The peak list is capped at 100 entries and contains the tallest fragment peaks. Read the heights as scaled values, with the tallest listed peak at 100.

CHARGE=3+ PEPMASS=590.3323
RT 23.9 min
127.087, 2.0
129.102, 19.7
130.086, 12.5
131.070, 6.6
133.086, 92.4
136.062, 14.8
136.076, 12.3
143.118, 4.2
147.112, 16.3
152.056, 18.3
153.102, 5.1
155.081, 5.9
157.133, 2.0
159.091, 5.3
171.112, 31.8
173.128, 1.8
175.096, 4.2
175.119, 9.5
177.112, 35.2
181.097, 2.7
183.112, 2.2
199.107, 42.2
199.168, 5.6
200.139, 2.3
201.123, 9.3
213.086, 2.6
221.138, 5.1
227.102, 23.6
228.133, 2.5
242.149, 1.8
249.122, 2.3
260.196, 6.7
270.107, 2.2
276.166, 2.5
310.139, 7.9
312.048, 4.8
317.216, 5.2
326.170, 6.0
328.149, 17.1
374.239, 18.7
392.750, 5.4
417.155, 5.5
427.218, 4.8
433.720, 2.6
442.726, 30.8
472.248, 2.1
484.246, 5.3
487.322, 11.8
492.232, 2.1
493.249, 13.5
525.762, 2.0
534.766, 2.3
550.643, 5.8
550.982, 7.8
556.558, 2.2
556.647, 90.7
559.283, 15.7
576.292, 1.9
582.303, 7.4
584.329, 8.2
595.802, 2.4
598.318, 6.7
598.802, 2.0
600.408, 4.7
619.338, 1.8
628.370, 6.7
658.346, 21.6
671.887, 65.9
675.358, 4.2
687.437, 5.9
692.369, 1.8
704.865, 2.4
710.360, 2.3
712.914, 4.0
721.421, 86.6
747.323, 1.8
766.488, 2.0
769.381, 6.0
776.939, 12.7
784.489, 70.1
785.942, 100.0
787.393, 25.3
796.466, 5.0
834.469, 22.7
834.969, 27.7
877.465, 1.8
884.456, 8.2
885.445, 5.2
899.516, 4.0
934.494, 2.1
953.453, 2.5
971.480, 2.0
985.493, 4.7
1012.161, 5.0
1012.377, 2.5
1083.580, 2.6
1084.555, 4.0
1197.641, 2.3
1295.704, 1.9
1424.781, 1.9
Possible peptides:
#1 TPEVSTRVDPSLLGGLK 99%
Modifications: none | Elemental formula: C77H133N21O26 | Monoisotopic mass: 1767.9731 Da | Share of listed intensity explained: 63% | Source protein: ATP synthase subunit delta (atpH, B8H5I3) | Precursor neutral mass: 1767.975 Da
Assignments:
y1: 147.112
y2: 260.196
y3: 317.216
y4: 374.239
y5: 487.322
y6: 600.408
y7: 687.437
y8: 784.489
y8^2: 392.750
y9: 899.516
y12^2: 628.370
y13^2: 671.887
y14^2: 721.421
y15^2: 785.942
y16^2: 834.469
y16^3: 556.647
b2: 199.107
b3: 328.149
b4: 427.218
b9: 985.493
b9^2: 493.249
y1-18: 129.102
y1-17: 130.086
y14-17^2: 712.914
y15-18^2: 776.939
b2-18: 181.097
b3-18: 310.139
b9-18^2: 484.246
b11-18^2: 576.292
a2: 171.112
prec-18^3: 584.329
int SL-28: 173.128
int SL-18: 183.112
int SL: 201.123
int DP: 213.086
int PE: 227.102
int LGG: 228.133
int PEV: 326.170
int TRVD: 472.248
y16^2 M+1: 834.969

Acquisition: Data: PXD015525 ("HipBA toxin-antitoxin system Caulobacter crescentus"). organism=Caulobacter vibrioides NA1000. Sample details: strain: NA1000; material: cells; genotype: wild type; time: exponential phase; medium: PYE; extract: SCX fraction, IMAC phosphopeptide enrichment. The proteins were cleaved with trypsin. The spectra come from Q Exactive, and fragmentation was by HCD.